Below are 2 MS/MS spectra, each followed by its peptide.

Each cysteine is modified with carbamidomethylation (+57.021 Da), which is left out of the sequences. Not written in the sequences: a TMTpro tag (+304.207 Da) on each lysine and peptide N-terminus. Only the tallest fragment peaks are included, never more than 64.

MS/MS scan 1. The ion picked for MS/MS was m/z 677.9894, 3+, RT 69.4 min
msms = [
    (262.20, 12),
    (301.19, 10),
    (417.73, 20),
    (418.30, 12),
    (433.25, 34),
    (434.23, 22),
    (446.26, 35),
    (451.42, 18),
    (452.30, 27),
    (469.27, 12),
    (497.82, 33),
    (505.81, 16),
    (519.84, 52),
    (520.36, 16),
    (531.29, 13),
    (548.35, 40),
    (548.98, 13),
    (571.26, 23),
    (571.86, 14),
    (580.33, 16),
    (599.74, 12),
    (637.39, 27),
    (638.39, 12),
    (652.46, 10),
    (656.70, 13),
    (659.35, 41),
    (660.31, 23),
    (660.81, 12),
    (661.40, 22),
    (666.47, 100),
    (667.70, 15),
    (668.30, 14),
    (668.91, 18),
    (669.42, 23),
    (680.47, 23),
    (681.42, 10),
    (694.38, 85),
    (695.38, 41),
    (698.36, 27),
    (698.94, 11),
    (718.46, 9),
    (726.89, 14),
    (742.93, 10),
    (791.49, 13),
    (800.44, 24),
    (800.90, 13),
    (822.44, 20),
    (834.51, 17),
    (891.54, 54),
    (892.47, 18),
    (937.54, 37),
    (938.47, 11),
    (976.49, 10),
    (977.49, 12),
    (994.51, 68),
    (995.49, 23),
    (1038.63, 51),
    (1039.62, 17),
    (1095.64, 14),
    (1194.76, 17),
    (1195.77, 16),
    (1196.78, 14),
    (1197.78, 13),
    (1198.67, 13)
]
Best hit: FGGNPGGFGN(deam)QGGFGNSR [95%]
Mods: deamidation on N10; Calculated mass: 2030.9519 Da; Intensity explained: 63%
Fragment ions:
ion	m/z
y2	262.20
y4	433.25
y5	580.33
y6	637.39
y7	694.38
y8	822.44
y9	937.54
y9^2	469.27
y10	994.51
y10^2	497.82
y11^2	571.26
y12	1198.67
y12^2	599.74
b1	452.30
b4	680.47
b6	834.51
b7	891.54
b7^2	446.26
b8	1038.63
b8^2	519.84
b9	1095.64
b12^2	698.36
b13^2	726.89
b14^2	800.44
y10-H2O	976.49
y10-NH3	977.49
a4	652.46
b9^2 or b3-H2O	548.35
y6+i	638.39
b4+i	681.42
y7+i	695.38
b7+i	892.47
y9+i	938.47
y10+i	995.49
b8+i	1039.62

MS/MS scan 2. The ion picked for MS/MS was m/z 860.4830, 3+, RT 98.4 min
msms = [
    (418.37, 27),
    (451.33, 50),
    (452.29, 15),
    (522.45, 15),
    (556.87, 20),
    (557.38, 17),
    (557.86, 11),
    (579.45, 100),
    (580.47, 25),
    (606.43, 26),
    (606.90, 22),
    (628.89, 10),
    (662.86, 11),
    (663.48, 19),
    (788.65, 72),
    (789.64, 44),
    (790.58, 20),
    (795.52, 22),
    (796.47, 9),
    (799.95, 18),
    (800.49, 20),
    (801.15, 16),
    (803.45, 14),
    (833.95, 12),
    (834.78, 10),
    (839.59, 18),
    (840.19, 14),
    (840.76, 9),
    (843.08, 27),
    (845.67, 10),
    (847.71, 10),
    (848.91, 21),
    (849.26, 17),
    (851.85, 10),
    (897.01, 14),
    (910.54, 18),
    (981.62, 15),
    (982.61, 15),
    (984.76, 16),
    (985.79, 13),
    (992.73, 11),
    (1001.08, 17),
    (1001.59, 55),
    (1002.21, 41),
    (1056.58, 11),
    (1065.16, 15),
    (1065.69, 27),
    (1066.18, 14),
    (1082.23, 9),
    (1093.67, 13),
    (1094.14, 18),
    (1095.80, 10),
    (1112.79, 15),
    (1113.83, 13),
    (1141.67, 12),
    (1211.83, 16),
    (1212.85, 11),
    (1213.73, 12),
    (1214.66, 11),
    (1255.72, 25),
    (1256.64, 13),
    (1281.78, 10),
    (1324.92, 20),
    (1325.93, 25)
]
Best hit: ISLGLPVGAVINCADN(deam)TGAK [95%]
Mods: deamidation on N16; Calculated mass: 2578.4286 Da; Intensity explained: 49%
Fragment ions:
ion	m/z
y1	451.33
y2	522.45
y3	579.45
y5	795.52
y6	910.54
y7	981.62
y8	1141.67
y9	1255.72
b1	418.37
b5	788.65
b7	984.76
b9	1112.79
b10	1211.83
b10^2	606.43
b11	1324.92
b13^2	799.95
b17^2	1001.08
b19^2	1065.16
y1+i	452.29
y3+i	580.47
b5+i	789.64
y5+i	796.47
b9+i	1113.83
b10+i	1212.85
y9+i	1256.64

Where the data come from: organism=Homo sapiens. Sample conditions: material: cultured cells; extract: OOPS interface (RNA-bound proteins); mixed conditions: mesothelioma patient-derived cell lines 7T, 8T, 13T and healthy primary control cells. Digestion protease: trypsin. Instrument and fragmentation method: Orbitrap Fusion Lumos, CID. Fragment m/z values are accurate only to about 0.5.